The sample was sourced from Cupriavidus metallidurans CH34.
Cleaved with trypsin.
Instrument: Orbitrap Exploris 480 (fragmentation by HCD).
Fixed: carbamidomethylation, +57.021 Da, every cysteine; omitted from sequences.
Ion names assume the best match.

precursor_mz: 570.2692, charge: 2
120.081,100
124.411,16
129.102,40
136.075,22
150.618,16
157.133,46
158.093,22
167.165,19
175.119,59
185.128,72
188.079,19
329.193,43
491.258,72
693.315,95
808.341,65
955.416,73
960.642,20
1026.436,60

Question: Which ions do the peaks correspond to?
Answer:
imm F	120.08
a(2)	157.13
y(1)-NH3	158.09
y(1)	175.12
b(2)	185.13
y(3)-H2O	329.19
y(5)	491.26
y(7)	693.32
y(8)	808.34
y(9)	955.42
y(10)	1026.44

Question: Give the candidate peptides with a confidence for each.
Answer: IAFDSDGSTAR, probability 0.99